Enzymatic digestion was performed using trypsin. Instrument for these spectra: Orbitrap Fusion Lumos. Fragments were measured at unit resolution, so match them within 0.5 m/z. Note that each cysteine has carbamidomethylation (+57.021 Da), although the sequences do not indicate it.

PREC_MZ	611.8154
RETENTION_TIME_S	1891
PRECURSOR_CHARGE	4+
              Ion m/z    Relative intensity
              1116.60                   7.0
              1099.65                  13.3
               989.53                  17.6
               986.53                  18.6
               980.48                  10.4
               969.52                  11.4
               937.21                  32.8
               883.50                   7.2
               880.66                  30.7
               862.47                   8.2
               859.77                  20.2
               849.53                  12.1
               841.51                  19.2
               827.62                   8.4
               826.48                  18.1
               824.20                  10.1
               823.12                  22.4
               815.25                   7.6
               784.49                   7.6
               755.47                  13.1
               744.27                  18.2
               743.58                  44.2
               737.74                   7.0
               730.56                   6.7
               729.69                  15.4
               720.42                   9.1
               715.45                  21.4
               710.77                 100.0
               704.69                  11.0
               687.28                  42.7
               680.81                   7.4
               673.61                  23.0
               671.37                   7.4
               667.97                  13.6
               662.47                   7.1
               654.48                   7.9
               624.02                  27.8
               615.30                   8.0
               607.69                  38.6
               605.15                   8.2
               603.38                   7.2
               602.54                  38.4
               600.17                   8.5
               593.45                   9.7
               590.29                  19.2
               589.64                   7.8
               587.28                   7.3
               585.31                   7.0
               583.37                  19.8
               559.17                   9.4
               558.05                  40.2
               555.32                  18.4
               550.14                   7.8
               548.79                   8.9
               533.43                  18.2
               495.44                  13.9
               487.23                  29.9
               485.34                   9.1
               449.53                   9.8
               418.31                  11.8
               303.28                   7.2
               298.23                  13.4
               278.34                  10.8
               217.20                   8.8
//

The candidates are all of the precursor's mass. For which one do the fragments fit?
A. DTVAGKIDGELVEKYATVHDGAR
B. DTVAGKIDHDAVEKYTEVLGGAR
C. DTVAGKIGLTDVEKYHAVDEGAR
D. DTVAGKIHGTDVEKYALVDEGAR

Best fit: A
Matched ions (b and y): 28 for A, 12 for B, 12 for C and 13 for D.

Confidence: 99%
Annotation:
217.20	b2
298.23	b3-18
303.28	y3
418.31	y4
449.53	y12^3
487.23	y13^3
495.44	y9^2
555.32	y5
600.17	b12^2
607.69	parent-18^4
624.02	y11^2
654.48	y6
667.97	y18^3
673.61	y12^2
710.77	y20^3
743.58	y21^3
755.47	y7
823.12	y15^2
826.48	y8
827.62	y8 isotope
880.66	y16^2
937.21	y17^2
969.52	b10-17
986.53	b10
989.53	y9
1099.65	b11